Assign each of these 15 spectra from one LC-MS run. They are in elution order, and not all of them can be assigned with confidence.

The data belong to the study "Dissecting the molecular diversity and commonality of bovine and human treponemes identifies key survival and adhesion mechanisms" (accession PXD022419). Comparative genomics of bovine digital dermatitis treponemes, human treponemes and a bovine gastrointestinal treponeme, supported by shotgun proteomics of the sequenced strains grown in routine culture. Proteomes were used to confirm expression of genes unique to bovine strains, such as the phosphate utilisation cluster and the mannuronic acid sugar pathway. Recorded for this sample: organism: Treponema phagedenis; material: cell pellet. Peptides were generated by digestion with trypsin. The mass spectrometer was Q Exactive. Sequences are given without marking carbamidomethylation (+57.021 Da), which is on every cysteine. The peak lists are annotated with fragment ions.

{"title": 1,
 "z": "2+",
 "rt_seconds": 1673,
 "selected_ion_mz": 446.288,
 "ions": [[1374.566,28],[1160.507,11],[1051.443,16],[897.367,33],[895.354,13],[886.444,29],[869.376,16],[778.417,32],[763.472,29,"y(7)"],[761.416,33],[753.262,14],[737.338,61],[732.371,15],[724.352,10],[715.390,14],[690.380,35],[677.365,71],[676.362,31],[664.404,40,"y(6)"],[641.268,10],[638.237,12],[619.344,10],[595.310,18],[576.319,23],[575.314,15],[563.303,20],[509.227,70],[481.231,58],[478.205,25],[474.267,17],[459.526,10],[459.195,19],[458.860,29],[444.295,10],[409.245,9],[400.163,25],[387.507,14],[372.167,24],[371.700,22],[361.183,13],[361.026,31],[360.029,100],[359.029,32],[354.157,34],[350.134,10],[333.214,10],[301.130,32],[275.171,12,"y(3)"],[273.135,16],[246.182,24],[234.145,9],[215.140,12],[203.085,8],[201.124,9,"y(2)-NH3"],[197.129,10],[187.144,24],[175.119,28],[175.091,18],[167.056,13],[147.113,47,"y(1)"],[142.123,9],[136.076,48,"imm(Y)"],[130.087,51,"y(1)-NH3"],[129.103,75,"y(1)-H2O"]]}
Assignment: KVYLIGAK
Est. probability: 90%
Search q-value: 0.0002
Further peaks fit a co-eluting peptide: HYAHIDCPGHADYVK (4+, m/z 446.46): y(2) 246.182, b(2) 301.130, b(3) 372.167, y(3) 409.245, b(4) 509.227, y(5) 595.310, y(6) 732.371, b(6) 737.338, y(8) 886.444, b(7) 897.367, b(9) 1051.443, b(12) 1374.566

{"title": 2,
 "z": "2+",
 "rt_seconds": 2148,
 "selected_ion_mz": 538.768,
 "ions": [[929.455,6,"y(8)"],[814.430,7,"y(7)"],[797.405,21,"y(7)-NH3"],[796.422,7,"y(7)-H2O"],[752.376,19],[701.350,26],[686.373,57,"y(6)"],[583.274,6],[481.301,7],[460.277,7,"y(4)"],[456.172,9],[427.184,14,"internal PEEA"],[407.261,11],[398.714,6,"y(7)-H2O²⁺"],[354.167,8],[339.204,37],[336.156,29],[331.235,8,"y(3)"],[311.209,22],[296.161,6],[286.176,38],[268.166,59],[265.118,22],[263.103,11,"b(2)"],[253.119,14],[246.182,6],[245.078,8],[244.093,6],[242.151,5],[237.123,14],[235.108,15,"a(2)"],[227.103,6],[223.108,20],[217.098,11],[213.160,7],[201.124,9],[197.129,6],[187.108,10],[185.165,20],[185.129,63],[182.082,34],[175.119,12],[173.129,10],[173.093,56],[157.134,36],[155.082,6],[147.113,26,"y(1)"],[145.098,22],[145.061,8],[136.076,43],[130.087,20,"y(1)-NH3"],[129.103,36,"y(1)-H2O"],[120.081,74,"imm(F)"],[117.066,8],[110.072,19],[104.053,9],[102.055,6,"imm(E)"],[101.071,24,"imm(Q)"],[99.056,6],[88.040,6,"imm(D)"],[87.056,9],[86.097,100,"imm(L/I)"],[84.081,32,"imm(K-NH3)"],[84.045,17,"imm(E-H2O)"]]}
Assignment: FDQPEEALK
Est. probability: 99%
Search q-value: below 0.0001

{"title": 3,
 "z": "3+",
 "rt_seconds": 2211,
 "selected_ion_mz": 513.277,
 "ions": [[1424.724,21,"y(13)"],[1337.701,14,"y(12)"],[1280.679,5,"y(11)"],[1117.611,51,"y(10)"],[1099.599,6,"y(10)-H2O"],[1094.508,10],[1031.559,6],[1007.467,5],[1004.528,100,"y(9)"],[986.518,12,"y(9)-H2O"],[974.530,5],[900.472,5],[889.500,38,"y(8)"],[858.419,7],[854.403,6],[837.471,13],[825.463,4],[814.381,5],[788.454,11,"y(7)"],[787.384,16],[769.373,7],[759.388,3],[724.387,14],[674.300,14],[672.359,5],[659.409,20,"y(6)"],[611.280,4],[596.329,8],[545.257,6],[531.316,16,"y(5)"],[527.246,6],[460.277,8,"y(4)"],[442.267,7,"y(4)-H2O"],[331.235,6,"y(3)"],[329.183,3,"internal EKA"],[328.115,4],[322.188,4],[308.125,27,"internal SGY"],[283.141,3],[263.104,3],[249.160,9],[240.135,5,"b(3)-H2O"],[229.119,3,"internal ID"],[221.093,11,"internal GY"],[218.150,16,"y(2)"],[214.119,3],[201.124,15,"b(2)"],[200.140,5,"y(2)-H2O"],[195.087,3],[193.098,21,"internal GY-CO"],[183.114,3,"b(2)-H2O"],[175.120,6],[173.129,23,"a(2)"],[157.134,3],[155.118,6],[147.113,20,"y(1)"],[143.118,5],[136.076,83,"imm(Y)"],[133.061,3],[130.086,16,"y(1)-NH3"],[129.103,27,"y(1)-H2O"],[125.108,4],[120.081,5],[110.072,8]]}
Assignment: LSGYIDTEKAEIAK
Est. probability: 99%
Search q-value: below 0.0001

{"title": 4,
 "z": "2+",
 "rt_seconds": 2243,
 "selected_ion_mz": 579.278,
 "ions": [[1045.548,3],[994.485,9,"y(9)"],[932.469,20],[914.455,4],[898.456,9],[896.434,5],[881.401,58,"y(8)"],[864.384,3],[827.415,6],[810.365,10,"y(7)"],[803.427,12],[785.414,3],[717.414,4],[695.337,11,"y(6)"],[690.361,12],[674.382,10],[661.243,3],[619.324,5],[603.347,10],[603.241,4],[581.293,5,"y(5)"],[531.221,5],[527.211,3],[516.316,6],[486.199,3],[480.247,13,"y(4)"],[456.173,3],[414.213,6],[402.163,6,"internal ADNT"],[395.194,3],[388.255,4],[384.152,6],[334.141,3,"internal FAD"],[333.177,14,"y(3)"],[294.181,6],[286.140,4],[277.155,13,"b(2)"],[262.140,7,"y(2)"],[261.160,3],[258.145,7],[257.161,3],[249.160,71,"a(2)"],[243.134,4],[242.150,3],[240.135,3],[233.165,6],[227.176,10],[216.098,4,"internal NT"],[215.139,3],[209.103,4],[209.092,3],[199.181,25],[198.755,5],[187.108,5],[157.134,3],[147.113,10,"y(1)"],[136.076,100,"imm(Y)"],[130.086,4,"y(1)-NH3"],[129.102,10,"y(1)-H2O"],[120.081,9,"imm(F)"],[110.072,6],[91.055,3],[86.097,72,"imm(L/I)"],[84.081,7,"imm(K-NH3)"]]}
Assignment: YLADNTFADK
Est. probability: 99%
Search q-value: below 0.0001
Further peaks fit a co-eluting peptide: LLEEASGALQK (2+, m/z 579.82): b(2) 227.176, y(3) 388.255, y(5) 516.316, y(6) 603.347, y(7) 674.382, y(8) 803.427, y(9) 932.469, y(10) 1045.548

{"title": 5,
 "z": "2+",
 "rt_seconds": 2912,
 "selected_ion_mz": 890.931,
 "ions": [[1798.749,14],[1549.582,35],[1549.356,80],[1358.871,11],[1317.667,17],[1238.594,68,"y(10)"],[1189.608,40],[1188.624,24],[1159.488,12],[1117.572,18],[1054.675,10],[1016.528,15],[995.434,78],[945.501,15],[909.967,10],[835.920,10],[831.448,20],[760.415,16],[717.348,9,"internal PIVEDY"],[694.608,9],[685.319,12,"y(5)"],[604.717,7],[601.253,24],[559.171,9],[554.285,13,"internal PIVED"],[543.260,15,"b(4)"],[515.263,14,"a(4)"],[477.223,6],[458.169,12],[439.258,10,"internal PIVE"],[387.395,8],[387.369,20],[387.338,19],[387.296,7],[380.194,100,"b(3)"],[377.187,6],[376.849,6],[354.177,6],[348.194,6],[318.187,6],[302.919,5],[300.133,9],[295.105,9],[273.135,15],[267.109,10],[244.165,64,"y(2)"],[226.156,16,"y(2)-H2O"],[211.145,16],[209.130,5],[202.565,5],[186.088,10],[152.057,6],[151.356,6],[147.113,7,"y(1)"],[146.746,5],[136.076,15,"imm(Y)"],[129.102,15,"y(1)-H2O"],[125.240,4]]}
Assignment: IEHYPIVEDYYDPK
Est. probability: 85%
Also possible: NANYEATANAGLIAACR at M+1 (confidence 5%)
More than one sequence is compatible with the scan.
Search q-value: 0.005

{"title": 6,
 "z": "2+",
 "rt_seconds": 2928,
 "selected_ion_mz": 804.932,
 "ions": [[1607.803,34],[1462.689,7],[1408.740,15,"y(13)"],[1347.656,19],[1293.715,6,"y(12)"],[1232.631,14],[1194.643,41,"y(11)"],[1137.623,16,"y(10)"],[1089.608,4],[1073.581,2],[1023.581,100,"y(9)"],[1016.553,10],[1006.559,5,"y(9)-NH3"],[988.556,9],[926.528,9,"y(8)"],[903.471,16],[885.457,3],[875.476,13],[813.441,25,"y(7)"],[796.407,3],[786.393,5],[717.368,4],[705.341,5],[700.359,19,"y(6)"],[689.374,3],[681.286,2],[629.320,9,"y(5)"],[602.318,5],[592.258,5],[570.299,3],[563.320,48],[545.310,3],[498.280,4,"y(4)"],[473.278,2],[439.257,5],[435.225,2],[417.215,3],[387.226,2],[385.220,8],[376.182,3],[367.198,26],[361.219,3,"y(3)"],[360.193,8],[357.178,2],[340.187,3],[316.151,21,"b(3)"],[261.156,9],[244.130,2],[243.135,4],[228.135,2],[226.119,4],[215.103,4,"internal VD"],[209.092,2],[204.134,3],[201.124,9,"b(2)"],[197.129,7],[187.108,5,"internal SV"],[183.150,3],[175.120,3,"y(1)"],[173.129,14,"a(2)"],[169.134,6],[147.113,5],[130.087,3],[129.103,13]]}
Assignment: TVDVGNPILAMHSVR
Est. probability: 99%
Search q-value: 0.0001
Further peaks fit a co-eluting peptide: RIDNAFSVLTDDNK (2+, m/z 804.41): y(1) 147.113, y(2) 261.156, y(3) 376.182, b(3) 385.220, b(5) 570.299, y(5) 592.258, y(6) 705.341, b(6) 717.368, b(8) 903.471, b(9) 1016.553, b(11) 1232.631, b(12) 1347.656

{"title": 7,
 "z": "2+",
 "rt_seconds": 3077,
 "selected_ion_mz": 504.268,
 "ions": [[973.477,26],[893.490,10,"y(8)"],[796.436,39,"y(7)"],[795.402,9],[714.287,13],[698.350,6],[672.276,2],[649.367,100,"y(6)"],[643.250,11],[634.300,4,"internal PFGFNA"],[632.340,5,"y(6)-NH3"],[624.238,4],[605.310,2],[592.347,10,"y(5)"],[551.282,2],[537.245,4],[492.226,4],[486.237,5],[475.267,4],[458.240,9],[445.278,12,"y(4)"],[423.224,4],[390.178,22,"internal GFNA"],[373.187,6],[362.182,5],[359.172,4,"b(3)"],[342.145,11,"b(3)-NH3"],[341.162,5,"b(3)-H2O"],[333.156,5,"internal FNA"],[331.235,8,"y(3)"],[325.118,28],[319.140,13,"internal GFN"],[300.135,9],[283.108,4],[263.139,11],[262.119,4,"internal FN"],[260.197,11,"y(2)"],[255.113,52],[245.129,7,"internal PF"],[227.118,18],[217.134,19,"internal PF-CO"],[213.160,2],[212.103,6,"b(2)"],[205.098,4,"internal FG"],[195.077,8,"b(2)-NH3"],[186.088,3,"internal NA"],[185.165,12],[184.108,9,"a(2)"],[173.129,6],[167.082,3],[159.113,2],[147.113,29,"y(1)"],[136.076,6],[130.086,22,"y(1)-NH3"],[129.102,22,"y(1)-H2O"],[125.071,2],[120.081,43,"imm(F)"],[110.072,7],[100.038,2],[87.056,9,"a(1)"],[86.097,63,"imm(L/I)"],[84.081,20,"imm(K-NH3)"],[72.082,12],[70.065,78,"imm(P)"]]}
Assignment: NPFGFNALK
Est. probability: 99%
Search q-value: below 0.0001

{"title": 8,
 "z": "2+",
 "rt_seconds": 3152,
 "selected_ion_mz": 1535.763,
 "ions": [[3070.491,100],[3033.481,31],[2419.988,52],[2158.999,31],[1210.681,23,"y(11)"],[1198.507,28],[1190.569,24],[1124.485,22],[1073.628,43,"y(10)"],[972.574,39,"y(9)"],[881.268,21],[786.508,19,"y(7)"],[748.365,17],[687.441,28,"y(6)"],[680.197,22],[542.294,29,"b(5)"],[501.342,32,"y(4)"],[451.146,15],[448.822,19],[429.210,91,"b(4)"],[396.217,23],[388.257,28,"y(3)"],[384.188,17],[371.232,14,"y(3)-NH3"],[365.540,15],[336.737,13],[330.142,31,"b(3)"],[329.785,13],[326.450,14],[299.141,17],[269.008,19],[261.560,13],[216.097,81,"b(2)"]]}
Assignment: NTNVLLGAQNM(ox)STDEQGAHTGEVSVLQLK
Est. probability: 90%
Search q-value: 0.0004

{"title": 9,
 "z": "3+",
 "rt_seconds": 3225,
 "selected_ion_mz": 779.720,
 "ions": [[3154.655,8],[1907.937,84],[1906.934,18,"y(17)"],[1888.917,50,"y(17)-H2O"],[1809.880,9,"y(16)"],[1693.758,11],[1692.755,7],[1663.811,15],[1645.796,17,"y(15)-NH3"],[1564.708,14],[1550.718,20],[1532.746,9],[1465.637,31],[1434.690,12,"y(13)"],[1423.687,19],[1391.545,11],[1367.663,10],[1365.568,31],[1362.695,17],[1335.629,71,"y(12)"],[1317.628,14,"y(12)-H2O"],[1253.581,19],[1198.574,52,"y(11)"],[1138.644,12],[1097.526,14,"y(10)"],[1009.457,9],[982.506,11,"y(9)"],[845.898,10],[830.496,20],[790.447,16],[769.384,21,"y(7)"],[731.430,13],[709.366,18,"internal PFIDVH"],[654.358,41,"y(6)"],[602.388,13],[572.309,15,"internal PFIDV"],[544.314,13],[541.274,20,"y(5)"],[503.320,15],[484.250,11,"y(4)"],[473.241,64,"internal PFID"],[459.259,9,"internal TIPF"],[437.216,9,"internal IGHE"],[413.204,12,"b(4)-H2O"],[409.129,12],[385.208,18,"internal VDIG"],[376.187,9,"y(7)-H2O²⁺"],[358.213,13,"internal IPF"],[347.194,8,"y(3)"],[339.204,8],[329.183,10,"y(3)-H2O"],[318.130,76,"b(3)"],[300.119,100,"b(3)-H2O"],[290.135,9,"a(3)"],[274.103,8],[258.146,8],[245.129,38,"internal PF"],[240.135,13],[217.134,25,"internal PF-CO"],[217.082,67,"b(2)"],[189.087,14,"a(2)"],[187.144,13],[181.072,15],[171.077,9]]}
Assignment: TDTIPFIDVHTDNVDIGHEAK
Est. probability: 99%
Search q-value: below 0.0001

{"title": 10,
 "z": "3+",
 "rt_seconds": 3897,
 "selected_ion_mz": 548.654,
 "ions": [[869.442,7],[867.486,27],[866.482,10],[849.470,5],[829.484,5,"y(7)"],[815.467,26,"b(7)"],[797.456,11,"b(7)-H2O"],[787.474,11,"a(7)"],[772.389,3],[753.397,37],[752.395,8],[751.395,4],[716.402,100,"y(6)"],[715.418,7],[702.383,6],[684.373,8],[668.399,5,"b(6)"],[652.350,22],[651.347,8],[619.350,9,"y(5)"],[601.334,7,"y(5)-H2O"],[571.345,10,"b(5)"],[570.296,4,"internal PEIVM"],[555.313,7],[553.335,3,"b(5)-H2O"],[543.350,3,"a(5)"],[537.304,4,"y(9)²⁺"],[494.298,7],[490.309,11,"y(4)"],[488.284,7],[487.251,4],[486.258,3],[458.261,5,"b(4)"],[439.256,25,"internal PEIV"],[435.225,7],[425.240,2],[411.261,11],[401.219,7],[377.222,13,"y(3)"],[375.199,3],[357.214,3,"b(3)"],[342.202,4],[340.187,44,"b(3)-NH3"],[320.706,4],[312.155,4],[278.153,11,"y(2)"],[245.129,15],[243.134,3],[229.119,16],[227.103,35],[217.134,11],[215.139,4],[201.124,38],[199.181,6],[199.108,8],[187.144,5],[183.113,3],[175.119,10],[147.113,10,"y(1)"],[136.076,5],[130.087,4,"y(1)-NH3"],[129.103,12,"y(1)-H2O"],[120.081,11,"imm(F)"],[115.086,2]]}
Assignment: IKDTIPFIPEIVMK
Est. probability: 99%
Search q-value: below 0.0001
Further peaks fit a co-eluting peptide: DLLTYIAER (2+, m/z 547.30): y(1) 175.119, b(2) 229.119, b(3) 342.202, y(3) 375.199, y(4) 488.284, y(5) 651.347, y(6) 752.395

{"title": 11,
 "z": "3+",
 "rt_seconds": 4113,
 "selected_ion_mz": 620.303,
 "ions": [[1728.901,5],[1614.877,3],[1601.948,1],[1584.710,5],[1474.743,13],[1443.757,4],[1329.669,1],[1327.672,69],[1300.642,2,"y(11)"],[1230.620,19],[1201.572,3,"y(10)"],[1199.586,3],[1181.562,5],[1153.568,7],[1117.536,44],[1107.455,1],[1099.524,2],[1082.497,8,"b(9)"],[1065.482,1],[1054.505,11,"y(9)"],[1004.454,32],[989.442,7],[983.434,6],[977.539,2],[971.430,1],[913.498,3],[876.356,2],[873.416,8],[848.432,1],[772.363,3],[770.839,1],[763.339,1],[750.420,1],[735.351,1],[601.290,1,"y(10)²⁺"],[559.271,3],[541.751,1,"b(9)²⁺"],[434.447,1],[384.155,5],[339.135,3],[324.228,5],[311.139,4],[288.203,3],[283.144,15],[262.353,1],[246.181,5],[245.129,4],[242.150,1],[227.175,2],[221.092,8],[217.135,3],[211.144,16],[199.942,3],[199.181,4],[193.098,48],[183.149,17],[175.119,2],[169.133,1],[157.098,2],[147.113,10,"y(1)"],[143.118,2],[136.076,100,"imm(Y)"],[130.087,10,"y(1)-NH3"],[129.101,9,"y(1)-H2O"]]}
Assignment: EGERSVFNYHANPNPK
Est. probability: 90%
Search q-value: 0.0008

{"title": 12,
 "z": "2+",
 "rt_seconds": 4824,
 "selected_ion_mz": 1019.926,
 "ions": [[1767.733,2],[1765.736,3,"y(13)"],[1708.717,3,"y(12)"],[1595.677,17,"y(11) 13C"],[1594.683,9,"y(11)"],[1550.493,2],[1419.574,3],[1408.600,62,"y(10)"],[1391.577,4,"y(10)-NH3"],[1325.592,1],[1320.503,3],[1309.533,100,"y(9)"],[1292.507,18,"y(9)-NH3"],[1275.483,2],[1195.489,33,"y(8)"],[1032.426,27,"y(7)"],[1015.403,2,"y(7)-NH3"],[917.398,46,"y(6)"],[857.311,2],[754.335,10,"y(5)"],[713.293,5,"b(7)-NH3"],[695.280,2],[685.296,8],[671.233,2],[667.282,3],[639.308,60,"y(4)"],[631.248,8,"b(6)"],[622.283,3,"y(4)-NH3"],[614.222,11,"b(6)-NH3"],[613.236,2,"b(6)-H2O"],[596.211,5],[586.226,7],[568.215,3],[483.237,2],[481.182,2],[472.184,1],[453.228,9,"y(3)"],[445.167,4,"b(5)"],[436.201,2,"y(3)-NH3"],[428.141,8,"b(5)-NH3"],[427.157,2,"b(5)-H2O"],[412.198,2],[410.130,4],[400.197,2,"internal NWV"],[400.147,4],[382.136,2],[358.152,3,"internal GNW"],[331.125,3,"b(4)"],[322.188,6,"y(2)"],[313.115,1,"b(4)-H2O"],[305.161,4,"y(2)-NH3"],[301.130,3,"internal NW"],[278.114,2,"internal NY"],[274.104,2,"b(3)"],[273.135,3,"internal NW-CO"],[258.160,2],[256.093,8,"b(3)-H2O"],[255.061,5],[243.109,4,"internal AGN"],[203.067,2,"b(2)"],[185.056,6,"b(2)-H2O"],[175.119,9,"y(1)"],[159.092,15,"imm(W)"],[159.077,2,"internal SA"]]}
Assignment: DSAGNWVNYDYDWMFR
Est. probability: 99%
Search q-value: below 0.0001

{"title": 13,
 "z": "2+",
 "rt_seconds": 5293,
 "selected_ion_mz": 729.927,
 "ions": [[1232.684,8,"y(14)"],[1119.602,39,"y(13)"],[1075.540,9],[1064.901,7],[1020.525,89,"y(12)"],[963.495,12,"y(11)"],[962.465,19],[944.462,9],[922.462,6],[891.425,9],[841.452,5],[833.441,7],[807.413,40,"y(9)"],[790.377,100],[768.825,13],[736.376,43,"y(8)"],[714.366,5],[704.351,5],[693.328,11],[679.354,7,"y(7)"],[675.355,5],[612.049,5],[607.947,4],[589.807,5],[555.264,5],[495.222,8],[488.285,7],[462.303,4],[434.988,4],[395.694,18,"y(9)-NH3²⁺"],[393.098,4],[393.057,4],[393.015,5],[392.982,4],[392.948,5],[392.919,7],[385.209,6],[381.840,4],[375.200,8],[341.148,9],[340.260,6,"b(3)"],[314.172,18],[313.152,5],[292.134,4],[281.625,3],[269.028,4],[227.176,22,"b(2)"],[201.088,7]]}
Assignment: ILIVGGVAGGASFAAR
Est. probability: 90%
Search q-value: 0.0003

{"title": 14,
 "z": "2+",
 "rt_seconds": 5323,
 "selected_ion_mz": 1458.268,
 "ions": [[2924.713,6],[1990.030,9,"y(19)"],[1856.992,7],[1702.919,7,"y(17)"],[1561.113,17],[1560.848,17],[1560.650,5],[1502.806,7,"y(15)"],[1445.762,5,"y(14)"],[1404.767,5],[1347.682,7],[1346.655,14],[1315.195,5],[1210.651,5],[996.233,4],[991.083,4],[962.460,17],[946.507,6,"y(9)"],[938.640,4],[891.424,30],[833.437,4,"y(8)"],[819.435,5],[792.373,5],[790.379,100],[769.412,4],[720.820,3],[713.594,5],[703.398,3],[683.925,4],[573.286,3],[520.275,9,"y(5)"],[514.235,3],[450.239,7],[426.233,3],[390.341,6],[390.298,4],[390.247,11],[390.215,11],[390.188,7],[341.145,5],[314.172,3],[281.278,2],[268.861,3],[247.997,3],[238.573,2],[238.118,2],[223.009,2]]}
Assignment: ASTPGTAVGLAWTSLGGDTLLIEAISTQGK
Est. probability: 60%
Also possible: AIEITSAATAEGLQLVAEALATPGGETAMK at M+1 (confidence 15%)
More than one sequence is compatible with the scan.

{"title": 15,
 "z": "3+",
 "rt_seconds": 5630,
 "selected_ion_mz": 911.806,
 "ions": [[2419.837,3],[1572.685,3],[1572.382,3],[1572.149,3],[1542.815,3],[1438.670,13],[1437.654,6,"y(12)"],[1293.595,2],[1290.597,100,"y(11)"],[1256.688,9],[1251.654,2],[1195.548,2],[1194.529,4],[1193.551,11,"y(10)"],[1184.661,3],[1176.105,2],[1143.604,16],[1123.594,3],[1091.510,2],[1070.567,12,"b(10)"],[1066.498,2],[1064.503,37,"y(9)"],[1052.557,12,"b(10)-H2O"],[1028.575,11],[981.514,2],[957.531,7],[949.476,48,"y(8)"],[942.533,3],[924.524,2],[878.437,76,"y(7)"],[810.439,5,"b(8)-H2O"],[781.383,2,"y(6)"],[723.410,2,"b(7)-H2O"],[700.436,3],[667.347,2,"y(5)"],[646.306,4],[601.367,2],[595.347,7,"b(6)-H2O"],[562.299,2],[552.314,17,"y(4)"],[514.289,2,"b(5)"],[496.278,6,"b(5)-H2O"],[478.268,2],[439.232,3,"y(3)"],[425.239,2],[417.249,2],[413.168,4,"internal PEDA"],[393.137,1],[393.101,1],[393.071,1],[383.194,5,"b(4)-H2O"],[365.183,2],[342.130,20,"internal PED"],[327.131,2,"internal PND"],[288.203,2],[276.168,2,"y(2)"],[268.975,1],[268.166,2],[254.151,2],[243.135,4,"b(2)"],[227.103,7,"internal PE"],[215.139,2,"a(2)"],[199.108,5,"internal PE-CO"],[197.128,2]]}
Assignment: ELGTLVQSIELLFPEDAPNDLYTR
Est. probability: 99%
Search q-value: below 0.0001